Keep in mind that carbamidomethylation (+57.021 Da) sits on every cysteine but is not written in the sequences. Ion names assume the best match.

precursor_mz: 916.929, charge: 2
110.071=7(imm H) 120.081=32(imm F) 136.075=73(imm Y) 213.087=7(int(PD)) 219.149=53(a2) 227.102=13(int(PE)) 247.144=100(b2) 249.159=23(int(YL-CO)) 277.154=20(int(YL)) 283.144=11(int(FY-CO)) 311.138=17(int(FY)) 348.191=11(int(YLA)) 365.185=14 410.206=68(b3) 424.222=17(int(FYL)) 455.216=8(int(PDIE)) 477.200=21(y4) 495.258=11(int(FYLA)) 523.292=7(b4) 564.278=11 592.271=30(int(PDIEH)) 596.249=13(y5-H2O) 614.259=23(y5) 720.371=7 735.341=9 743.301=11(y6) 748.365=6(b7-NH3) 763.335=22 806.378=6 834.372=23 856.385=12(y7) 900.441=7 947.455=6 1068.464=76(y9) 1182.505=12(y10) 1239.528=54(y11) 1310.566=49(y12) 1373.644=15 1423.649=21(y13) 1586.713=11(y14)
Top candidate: VFYLAGNPDIEHPETM
Reliability: 0.99
Could also be: none
Explained intensity: 87%
Bond coverage: 10 of 15
Neutral mass: 1831.843 Da
Peptide ends: one end was not made by the enzyme
Stretches of unproven order: V1-F2, P8-D9, P13-M16

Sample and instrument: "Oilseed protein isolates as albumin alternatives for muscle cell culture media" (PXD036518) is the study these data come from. Sample details: organism: Glycine max; material: soybean protein isolate; extract: alkaline extraction, acid precipitation, soluble at pH 7.2, ultrafiltration 3 kDa. The sample was digested using trypsin. The peptide ions were fragmented by HCD; the mass spectrometer was Orbitrap Exploris 480.